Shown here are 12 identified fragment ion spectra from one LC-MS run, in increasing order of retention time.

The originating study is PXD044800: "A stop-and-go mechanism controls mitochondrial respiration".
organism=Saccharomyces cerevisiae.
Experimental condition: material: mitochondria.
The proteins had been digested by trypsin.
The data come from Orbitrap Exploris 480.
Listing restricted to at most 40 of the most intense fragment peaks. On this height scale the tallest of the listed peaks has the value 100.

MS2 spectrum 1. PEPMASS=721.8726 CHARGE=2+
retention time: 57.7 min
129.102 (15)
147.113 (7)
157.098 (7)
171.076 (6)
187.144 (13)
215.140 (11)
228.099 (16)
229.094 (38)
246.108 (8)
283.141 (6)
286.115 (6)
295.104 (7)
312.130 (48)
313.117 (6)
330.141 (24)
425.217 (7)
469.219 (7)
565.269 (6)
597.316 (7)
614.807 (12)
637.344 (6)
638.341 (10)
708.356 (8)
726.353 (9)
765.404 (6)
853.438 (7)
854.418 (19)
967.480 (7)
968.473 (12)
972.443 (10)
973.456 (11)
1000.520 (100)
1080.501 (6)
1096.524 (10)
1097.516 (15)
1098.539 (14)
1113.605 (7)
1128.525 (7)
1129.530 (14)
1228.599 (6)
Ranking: {"NNTIPANWKEQK": 0.90}
Modified residues: none; Matched intensity: 56%; Bond coverage: 4 of 11; From protein: Mitochondrial inner membrane m-AAA protease component YTA12 (YTA12, P40341); Location: 86-97
What each peak is:
y1 147.11
y8 1000.52
y9 1113.61
b2 229.09
b3 330.14
y1-H2O 129.10
b3-H2O 312.13
b3-NH3 313.12
b4-H2O 425.22
int. TI-CO 187.14
int. TI 215.14
int. PAN 283.14
int. PANW 469.22
int. PANWK 597.32
int. PANWKE 726.35

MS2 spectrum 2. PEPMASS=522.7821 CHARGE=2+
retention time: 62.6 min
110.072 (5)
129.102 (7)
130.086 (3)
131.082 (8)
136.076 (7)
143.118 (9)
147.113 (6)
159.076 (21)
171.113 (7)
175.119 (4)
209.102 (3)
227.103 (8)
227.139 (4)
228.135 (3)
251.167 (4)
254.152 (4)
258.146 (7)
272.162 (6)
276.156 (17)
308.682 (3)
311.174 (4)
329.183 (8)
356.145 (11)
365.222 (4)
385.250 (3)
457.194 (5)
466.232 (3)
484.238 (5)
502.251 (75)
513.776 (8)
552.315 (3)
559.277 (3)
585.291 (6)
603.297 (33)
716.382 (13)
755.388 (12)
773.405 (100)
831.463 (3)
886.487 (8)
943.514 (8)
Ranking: {"TGIGLTPEEK": 0.99}
Modified residues: none; Matched intensity: 89%; Bond coverage: 8 of 9; From protein: Mitochondrial inner membrane protease ATP23 (ATP23, P53722); Location: 21-30
What each peak is:
y1 147.11
y2 276.16
y4 502.25
y5 603.30
y6 716.38
y7 773.41
y8 886.49
y9 943.51
b2 159.08
b3 272.16
b4 329.18
y1-H2O 129.10
y1-NH3 130.09
y2-H2O 258.15
y4-H2O 484.24
y5-H2O 585.29
y7-H2O 755.39
b3-H2O 254.15
b4-H2O 311.17
a2 131.08
prec-H2O++ 513.78
int. GI-CO 143.12
int. GI 171.11
int. PE 227.10
int. GIG 228.14
int. PEE 356.15
int. TPEE 457.19

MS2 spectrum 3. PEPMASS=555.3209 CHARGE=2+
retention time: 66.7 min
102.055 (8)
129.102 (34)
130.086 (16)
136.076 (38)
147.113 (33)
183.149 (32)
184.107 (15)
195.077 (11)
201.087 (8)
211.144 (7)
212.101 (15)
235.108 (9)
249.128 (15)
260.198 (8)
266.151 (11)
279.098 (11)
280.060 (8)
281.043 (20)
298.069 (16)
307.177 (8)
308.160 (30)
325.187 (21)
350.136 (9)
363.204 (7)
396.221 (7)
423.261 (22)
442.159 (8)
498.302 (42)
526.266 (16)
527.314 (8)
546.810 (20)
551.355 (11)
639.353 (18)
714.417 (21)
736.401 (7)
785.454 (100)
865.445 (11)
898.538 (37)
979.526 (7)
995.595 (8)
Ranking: {"NPIAYKYIK": 0.99}
Modified residues: none; Matched intensity: 78%; Bond coverage: 8 of 8; From protein: Cytochrome c oxidase subunit 2 (COX2, P00410); Location: 68-76
What each peak is:
y1 147.11
y2 260.20
y3 423.26
y4 551.36
y5 714.42
y6 785.45
y7 898.54
y8 995.60
y8++ 498.30
b2 212.10
b3 325.19
b4 396.22
y1-H2O 129.10
y1-NH3 130.09
b2-NH3 195.08
b3-H2O 307.18
b3-NH3 308.16
a2 184.11
prec-NH3++ 546.81
int. PI-CO 183.15
int. PI 211.14
int. AY 235.11
int. AYK 363.20
int. AYKY 526.27
int. PIAYKY 736.40
imm. Y 136.08

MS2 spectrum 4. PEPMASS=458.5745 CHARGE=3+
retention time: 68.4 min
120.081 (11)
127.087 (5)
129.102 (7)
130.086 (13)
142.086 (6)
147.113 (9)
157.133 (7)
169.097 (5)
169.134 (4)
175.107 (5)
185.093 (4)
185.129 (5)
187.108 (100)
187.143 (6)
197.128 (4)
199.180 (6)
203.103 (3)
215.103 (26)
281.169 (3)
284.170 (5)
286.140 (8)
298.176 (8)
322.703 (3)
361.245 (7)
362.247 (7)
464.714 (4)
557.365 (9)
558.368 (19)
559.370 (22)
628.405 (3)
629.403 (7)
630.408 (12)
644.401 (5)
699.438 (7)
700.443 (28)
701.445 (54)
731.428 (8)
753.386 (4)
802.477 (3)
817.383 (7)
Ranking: {"TTLIQSAM(+15.99)IDHK": 0.90}
Modified residues: oxidation on M8; Matched intensity: 15%; Bond coverage: 4 of 11; From protein: Uncharacterized mitochondrial carrier YFR045W (YFR045W, P43617); Location: 125-136
What each peak is:
y1 147.11
y2 284.17
y7 817.38
b2 203.10
y1-H2O 129.10
y1-NH3 130.09
y7-CH4SO 753.39
y8-NH3++ 464.71
b2-H2O 185.09
b3-H2O 298.18
a2 175.11

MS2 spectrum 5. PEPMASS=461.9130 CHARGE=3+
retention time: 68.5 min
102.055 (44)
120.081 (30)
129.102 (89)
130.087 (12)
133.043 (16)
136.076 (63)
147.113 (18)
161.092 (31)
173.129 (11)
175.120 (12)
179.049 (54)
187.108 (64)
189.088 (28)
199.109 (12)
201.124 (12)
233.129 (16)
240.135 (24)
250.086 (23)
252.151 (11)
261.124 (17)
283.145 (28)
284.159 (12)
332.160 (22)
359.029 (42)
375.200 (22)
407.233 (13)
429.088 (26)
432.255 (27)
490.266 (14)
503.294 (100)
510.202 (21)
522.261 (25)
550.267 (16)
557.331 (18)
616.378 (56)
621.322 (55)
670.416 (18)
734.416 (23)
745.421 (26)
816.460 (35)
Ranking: {"EKFYAELAERK": 0.99}
Modified residues: none; Matched intensity: 48%; Bond coverage: 7 of 10; From protein: Cytochrome c oxidase subunit 9, mitochondrial (COX9, P07255); Location: 45-55
What each peak is:
y1 147.11
y3 432.26
y4 503.29
y4++ 252.15
y5 616.38
y6 745.42
y7 816.46
y8++ 490.27
y1-H2O 129.10
y1-NH3 130.09
b2-H2O 240.14
b4-H2O 550.27
a1 102.06
imm. F 120.08
imm. Y 136.08

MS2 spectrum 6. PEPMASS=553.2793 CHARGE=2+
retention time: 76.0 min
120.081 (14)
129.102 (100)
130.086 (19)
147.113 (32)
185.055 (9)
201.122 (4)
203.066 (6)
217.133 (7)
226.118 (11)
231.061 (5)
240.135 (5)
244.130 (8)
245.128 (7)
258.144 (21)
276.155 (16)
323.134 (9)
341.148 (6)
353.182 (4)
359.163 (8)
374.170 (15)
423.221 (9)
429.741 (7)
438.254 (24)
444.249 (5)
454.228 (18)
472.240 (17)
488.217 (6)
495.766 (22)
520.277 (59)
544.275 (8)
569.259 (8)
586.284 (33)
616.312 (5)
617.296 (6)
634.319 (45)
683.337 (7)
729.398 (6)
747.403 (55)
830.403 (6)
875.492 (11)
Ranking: {"DDKLNPFEK": 0.99}
Modified residues: none; Matched intensity: 92%; Bond coverage: 8 of 8; From protein: Citrate/oxoglutarate carrier protein (YHM2, Q04013); Location: 210-218
What each peak is:
y1 147.11
y2 276.16
y3 423.22
y4 520.28
y5 634.32
y6 747.40
y7 875.49
y7++ 438.25
y8++ 495.77
b2 231.06
b4 472.24
b5 586.28
b6 683.34
b7 830.40
y1-H2O 129.10
y1-NH3 130.09
y2-H2O 258.14
y5-H2O 616.31
y5-NH3 617.30
y6-H2O 729.40
y7-NH3++ 429.74
b3-H2O 341.15
b4-H2O 454.23
b5-NH3 569.26
a2 203.07
a4 444.25
prec-H2O++ 544.28
int. PF-CO 217.13
int. DK 244.13
int. PF 245.13
int. PFE 374.17
int. NPFE 488.22
imm. F 120.08

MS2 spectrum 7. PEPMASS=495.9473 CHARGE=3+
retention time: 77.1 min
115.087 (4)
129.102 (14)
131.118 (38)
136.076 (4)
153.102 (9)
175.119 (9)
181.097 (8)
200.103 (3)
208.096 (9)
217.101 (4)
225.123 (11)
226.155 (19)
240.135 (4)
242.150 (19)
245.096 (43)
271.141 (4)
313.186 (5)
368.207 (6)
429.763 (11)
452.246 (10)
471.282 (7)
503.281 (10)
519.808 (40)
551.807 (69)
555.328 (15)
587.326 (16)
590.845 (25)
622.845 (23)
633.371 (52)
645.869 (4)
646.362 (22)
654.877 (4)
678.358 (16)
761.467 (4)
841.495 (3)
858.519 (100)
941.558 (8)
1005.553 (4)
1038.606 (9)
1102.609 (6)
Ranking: {"LQAAPM(+15.99)PKPTLFR": 0.99}
Modified residues: oxidation on M6; Matched intensity: 80%; Bond coverage: 8 of 12; From protein: Mitochondrial dicarboxylate transporter (DIC1, Q06143); Location: 41-53
What each peak is:
y1 175.12
y5 633.37
y6 761.47
y7 858.52
y7++ 429.76
y8 1005.55
y8++ 503.28
y9 1102.61
y9++ 551.81
y10++ 587.33
y11++ 622.85
b2 242.15
b3 313.19
y7-NH3 841.50
y8-CH4SO 941.56
y8-CH4SO++ 471.28
y9-CH4SO 1038.61
y9-CH4SO++ 519.81
y10-CH4SO++ 555.33
y11-CH4SO++ 590.85
y12-NH3++ 678.36
b2-NH3 225.12
int. QA 200.10
int. PM(+15.99)-CO 217.10
int. PK 226.16
int. AAP 240.14
int. PM(+15.99) 245.10
int. QAA 271.14

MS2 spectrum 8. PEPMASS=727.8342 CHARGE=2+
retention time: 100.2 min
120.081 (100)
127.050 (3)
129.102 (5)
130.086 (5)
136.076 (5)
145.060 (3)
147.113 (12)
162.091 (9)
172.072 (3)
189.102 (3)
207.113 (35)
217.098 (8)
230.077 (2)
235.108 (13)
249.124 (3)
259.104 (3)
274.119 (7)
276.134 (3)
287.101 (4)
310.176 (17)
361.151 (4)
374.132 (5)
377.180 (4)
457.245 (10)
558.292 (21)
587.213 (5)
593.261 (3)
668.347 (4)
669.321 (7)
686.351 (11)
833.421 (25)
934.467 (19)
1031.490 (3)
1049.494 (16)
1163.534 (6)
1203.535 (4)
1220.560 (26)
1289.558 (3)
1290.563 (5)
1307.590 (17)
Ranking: {"FSGNDTFQTFYK": 0.99}
Modified residues: none; Matched intensity: 93%; Bond coverage: 11 of 11; From protein: Mitochondrial 2-oxodicarboxylate carrier 1 (ODC1, Q03028); Location: 99-110
What each peak is:
y1 147.11
y2 310.18
y3 457.25
y4 558.29
y5 686.35
y6 833.42
y7 934.47
y8 1049.49
y9 1163.53
y10 1220.56
y11 1307.59
b2 235.11
y1-H2O 129.10
y1-NH3 130.09
y5-H2O 668.35
y5-NH3 669.32
y8-H2O 1031.49
y10-NH3 1203.54
b2-H2O 217.10
b3-H2O 274.12
a2 207.11
int. SG-H2O 127.05
int. SG 145.06
int. GN 172.07
int. ND 230.08
int. TF 249.12
int. SGN 259.10
int. FQ 276.13
int. GND 287.10
int. SGND 374.13
int. TFQ 377.18
imm. F 120.08
imm. Y 136.08

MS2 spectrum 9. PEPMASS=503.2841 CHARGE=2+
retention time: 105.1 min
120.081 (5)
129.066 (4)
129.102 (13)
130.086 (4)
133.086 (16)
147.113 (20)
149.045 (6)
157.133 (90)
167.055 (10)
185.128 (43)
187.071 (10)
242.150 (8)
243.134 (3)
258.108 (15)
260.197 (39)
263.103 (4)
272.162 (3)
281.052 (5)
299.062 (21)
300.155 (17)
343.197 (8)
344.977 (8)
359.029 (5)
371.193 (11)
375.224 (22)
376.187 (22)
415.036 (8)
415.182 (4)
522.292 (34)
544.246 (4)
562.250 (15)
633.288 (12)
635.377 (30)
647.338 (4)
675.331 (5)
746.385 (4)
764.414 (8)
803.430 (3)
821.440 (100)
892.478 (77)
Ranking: {"LAGEIFDLK": 0.99}
Modified residues: none; Matched intensity: 82%; Bond coverage: 8 of 8; From protein: Mitochondrial inner membrane m-AAA protease component YTA12 (YTA12, P40341); Location: 537-545
What each peak is:
y1 147.11
y2 260.20
y3 375.22
y4 522.29
y5 635.38
y6 764.41
y7 821.44
y8 892.48
b2 185.13
b3 242.15
b4 371.19
y1-H2O 129.10
y1-NH3 130.09
y7-H2O 803.43
a2 157.13
a4 343.20
int. AG 129.07
int. GE 187.07
int. EI 243.13
int. AGE 258.11
int. FD 263.10
int. GEI 300.16
int. IFD 376.19
imm. F 120.08

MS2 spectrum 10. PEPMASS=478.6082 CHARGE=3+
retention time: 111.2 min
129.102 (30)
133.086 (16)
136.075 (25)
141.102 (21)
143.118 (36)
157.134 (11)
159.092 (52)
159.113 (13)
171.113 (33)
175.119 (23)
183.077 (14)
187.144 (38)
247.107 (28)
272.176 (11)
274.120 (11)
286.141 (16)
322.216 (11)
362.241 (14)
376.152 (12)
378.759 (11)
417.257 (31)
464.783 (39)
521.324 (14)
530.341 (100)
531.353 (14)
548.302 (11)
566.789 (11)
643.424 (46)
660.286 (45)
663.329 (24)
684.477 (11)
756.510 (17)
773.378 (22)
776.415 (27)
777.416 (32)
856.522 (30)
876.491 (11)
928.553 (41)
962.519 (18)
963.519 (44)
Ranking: {"QYTLGDLILNKR": 0.99}
Modified residues: none; Matched intensity: 41%; Bond coverage: 7 of 11; From protein: COX3 mRNA-specific translational activator PET494 (PET494, P07390); Location: 169-180
What each peak is:
y1 175.12
y3 417.26
y4 530.34
y5 643.42
y5++ 322.22
y6 756.51
y6++ 378.76
y8 928.55
y8++ 464.78
y9++ 521.32
b2-H2O 274.12
b3-NH3 376.15
b7-H2O 773.38
int. LGD 286.14
imm. Y 136.08
Likely interfering peptide: VALWSVLDADKSK [z=3] - b2 171.11, y3 362.24, y5 548.30, y6 663.33, y7 776.42, y9 962.52

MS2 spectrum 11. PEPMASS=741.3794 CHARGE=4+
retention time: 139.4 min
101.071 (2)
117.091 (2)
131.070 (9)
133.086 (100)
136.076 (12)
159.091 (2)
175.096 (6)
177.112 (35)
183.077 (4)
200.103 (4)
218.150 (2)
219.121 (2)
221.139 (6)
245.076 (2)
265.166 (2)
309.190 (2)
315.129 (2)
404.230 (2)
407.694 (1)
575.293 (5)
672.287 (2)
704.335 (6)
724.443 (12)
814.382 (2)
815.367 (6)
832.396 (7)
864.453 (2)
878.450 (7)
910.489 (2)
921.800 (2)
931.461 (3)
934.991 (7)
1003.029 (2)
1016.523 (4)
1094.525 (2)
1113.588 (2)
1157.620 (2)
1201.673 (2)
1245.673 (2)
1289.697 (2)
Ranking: {"AQDELDIDKDFRIPVLYVQEGNWAK": 0.99}
Modified residues: none; Matched intensity: 30%; Bond coverage: 12 of 24; From protein: Mitochondrial inner membrane m-AAA protease component YTA12 (YTA12, P40341); Location: 269-293
What each peak is:
y2 218.15
y3 404.23
y5 575.29
y6 704.34
y7 832.40
y8 931.46
y9 1094.53
y15++ 910.49
y23+++ 921.80
b2 200.10
b3 315.13
b6 672.29
b15++ 878.45
b16++ 934.99
b17++ 1016.52
y7-H2O 814.38
y7-NH3 815.37
y7-H2O++ 407.69
b2-NH3 183.08
imm. Q 101.07
imm. Y 136.08
imm. W 159.09

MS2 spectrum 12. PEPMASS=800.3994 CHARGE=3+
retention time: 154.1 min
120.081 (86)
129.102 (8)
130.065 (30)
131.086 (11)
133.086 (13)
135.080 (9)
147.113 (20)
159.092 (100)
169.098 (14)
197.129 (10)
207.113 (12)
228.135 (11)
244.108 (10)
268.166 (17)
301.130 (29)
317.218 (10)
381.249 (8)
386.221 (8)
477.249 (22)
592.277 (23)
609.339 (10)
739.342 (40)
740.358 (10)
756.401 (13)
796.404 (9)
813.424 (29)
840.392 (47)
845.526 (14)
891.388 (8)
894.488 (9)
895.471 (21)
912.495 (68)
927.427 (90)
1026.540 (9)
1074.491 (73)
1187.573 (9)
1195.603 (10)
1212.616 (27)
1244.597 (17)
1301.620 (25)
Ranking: {"APVLGGNFGVWGGLFSTFDC(+57.02)AVK": 0.99}
Modified residues: carbamidomethylation on C20; Matched intensity: 87%; Bond coverage: 18 of 22; From protein: Mitochondrial import inner membrane translocase subunit TIM17 (TIM17, P39515); Location: 58-80
What each peak is:
y1 147.11
y3 317.22
y4 477.25
y5 592.28
y6 739.34
y7 840.39
y8 927.43
y9 1074.49
y10 1187.57
y11 1244.60
y12 1301.62
b2 169.10
b3 268.17
b4 381.25
b7 609.34
b8 756.40
b9 813.42
b10 912.50
b13 1212.62
y1-H2O 129.10
b9-NH3 796.40
b10-H2O 894.49
b10-NH3 895.47
b13-NH3 1195.60
int. PV 197.13
int. LGG 228.14
int. WG 244.11
int. WGG 301.13
imm. F 120.08
imm. W 159.09